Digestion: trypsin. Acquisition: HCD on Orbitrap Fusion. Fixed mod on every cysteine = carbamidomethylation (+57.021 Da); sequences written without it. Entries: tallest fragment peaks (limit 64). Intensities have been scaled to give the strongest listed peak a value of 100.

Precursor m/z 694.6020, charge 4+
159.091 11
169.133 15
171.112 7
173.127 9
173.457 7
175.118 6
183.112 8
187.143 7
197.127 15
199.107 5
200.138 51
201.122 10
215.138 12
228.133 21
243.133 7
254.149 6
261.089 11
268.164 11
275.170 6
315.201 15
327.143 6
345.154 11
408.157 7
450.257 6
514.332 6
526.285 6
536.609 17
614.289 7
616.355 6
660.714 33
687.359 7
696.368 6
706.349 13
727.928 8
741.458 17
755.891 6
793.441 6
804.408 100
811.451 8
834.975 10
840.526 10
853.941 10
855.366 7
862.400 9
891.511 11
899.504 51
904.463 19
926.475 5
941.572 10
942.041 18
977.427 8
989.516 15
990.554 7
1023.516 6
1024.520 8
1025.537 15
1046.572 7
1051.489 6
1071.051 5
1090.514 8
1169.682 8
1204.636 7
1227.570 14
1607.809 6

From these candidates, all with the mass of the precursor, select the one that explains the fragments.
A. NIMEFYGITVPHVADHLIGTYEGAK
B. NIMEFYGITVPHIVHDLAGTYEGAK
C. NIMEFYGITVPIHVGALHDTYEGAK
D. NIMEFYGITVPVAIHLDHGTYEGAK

It is D, NIMEFYGITVPVAIHLDHGTYEGAK. Count of matched b and y ions: 12 for A, 12 for B, 11 for C and 16 for D.

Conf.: 99%
Peak assignments: 169.133 internal VP-28 | 171.112 internal GI | 187.143 internal IT-28 | 197.127 internal VP | 200.138 a2 | 201.122 y2-17 | 215.138 internal IT | 228.133 b2 | 261.089 internal ME | 268.164 internal PVA | 275.170 y3 | 408.157 internal MEF | 536.609 y15(3+) | 614.289 y11(2+) | 706.349 y13(2+) | 804.408 y15(2+) | 853.941 y16(2+) | 855.366 b7 | 862.400 y8 | 904.463 y17(2+) | 977.427 y9 | 989.516 y19(2+) | 1051.489 b9-18 | 1071.051 y20(2+) | 1090.514 y10 | 1227.570 y11 | 1607.809 y15